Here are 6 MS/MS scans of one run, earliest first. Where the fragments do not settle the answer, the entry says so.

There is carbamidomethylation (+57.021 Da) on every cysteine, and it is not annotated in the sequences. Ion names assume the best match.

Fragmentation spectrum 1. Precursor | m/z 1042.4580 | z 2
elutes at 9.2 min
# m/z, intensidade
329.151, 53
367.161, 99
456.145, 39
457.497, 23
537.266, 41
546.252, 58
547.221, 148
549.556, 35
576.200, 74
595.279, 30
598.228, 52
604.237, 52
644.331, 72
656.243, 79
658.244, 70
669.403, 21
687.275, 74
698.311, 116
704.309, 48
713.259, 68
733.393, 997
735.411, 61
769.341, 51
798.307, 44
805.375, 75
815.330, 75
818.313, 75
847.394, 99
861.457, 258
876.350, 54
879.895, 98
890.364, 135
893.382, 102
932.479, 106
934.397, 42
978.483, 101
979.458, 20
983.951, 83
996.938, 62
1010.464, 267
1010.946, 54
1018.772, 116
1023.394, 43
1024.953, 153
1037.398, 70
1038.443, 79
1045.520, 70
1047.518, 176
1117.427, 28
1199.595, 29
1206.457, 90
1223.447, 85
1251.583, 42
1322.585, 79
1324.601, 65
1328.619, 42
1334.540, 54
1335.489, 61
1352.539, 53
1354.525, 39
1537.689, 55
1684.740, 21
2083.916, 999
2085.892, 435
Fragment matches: 537.266 (y5); 733.393 (y7 +PV); 861.457 (y8 +Q); 932.479 (y9 +A); 1047.518 (y10 +D); 1684.740 (y16); 329.151 (b3 +AQE); 1037.398 (b10); 1223.447 (b12 +DA); 934.397 (y18-NH3++); 1206.457 (b12-NH3); 1010.464 (parent-CH4SO++); 2083.916 (parent)
Best hit: AQEAM(+31.99)QSAGMDAQPVM(+15.99)TAAK - speculative, 20% or AQEAMQSAGM(+31.99)DAQPVM(+15.99)TAAK - speculative, 15% or other - fair, 65%
These differ only in where the modification sits.

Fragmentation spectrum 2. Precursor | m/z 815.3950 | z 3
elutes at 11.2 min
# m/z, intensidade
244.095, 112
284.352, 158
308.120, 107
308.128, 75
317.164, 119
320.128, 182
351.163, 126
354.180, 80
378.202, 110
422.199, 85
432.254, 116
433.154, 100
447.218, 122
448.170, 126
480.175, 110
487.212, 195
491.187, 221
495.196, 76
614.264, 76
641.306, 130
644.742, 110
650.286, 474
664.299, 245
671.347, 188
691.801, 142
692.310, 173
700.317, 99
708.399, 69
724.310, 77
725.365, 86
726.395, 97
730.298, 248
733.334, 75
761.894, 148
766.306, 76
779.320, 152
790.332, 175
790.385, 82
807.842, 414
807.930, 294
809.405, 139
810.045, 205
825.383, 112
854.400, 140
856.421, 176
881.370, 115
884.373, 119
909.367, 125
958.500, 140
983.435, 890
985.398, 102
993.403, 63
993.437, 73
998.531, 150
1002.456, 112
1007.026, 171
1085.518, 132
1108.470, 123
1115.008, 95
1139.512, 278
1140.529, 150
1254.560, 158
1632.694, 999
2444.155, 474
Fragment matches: 854.400 (y7); 983.435 (y8 +E); 1139.512 (y10 +GV); 1254.560 (y11 +D); 691.801 (y13++ +GA); 1632.694 (y15 +SY); 807.842 (y15-H2O++); 1140.529 (b22-NH3++); 809.405 (parent-NH3+++); 244.095 (int GAD)
Best hit: DKIAAIAKSYGADGVEYSEQAEK selected as M+1 - tentative, 45% or other - tentative, 55%

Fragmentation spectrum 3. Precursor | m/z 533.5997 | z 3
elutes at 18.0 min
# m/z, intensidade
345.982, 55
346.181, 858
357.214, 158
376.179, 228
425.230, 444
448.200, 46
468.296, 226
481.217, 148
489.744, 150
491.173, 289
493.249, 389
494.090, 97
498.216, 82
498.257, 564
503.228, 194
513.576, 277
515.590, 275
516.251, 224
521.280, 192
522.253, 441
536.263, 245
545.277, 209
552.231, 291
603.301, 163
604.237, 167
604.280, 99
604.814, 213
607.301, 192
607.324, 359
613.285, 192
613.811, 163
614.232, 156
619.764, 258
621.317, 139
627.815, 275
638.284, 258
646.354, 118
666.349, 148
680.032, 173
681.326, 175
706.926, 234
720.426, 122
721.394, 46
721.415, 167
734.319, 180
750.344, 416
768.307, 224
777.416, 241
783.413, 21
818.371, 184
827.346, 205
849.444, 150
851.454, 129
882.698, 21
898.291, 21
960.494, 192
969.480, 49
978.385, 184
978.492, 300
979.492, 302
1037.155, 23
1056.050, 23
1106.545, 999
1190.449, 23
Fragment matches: 346.181 (y4); 493.249 (y5 +F); 621.317 (y6 +Q); 750.344 (y7 +E); 357.214 (b3 +KLD); 607.324 (b5 +PH(+15.99)); 849.444 (b7 +IE); 425.230 (b7++); 978.492 (b8 +E); 489.744 (b8++); 1106.545 (b9 +Q); 604.280 (y6-NH3); 613.285 (y11-NH3++); 960.494 (b8-H2O); 979.492 (b8 isotope)
Best hit: KLDPH(+15.99)IEEQFGGGR - speculative, 30% or KLDP(+15.99)HIEEQFGGGR - speculative, 10% or other - tentative, 60%
These differ only in where the modification sits.

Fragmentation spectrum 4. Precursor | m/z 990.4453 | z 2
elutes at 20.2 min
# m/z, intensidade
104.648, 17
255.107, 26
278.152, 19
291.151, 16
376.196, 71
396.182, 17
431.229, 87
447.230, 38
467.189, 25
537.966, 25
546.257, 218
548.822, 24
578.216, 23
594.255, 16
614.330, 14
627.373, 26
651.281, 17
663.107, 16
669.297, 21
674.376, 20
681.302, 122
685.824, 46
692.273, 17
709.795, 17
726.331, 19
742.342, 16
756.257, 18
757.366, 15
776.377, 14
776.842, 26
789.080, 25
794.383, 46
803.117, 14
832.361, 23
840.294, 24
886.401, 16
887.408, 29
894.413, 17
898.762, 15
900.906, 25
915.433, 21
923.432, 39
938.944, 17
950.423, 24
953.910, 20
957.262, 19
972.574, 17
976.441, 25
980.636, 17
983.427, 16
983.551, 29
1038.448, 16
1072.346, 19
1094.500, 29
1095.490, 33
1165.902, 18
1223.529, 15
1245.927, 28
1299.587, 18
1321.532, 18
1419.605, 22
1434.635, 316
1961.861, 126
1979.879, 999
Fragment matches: 376.196 (y3 +NSR); 447.230 (y4 +A); 594.255 (y5 +M(+15.99)); 681.302 (y6 +S); 794.383 (y7 +I); 923.432 (y8 +E); 1094.500 (y10 +GN); 1223.529 (y11 +E); 669.297 (y12++ +N); 1434.635 (y13 +P); 431.229 (b3 +VW(+31.99)L); 546.257 (b4 +D); 757.366 (b6 +PN); 886.401 (b7 +E); 1299.587 (b11); 776.377 (y7-H2O); 1979.879 (parent)
Best hit: VW(+31.99)LDPNEGNEISM(+15.99)ANSR - good, 85% or other - speculative, 15%
Share of listed intensity explained: 65%

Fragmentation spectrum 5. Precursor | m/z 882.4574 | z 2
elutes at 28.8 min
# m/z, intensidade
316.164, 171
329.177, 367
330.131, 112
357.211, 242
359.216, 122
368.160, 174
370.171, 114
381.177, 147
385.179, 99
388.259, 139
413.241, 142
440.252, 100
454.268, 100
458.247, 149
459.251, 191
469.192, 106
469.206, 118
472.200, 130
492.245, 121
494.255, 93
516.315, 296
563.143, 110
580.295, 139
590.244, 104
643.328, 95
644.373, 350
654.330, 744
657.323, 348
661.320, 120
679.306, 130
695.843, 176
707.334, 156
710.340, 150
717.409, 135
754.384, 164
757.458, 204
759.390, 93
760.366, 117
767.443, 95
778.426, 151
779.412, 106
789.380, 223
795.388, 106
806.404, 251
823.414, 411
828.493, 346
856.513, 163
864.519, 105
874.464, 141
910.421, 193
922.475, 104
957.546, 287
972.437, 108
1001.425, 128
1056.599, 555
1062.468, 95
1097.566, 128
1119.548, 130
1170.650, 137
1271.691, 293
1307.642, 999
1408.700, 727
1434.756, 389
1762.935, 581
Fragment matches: 388.259 (y3 +QIK); 516.315 (y4 +Q); 644.373 (y5 +Q); 757.458 (y6 +L); 828.493 (y7 +A); 957.546 (y8 +E); 1056.599 (y9 +V); 1170.650 (y10 +N); 1271.691 (y11 +T); 1434.756 (y12 +Y); 329.177 (b4); 492.245 (b5 +Y); 707.334 (b7 +TN); 806.404 (b8 +V); 789.380 (b8-NH3); 1762.935 (parent); 413.241 (int VEAL)
Best hit: TAGVYTNVEALQQQIK selected as M+1 - good, 90%
Share of listed intensity explained: 36%

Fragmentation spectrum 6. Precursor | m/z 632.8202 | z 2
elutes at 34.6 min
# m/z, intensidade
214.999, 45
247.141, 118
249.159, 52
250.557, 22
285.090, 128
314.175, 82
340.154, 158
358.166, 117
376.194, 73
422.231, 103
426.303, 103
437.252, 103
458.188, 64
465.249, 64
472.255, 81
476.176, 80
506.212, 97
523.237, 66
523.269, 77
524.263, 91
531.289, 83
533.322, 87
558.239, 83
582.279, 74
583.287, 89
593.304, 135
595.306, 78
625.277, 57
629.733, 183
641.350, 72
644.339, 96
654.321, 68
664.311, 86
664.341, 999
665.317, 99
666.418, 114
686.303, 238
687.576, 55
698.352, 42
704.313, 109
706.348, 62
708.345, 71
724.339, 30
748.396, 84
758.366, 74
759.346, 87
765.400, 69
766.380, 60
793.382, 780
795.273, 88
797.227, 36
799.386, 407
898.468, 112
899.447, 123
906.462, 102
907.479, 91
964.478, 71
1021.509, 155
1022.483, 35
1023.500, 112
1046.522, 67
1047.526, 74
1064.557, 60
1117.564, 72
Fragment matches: 593.304 (y5); 664.341 (y6 +A); 793.382 (y7 +E); 906.462 (y8 +L); 1021.509 (y9 +D); 358.166 (b3 +ELD); 1117.564 (y10-NH3); 340.154 (b3-H2O); 582.279 (b5-H2O); 724.339 (b7-H2O); 583.287 (b5-H2O isotope)
Best hit: ELDLEAAFAER selected as M+1 - firm, 99%
Share of listed intensity explained: 36%

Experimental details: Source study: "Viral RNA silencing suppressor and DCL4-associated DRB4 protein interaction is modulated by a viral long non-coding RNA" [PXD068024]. Taxonomy: Nicotiana benthamiana. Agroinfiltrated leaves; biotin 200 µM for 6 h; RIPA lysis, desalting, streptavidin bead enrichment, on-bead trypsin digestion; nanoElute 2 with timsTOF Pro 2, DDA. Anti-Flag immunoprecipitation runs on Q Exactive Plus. The sample: material: leaf; treatment: TurboID-EYFP-p14 (bait); extract: streptavidin enrichment of biotinylated proteins; dose: 200 µM biotin; time: 40 h post-infiltration plus 6 h biotin; method: timsTOF Pro 2, DDA. Cleaved with trypsin.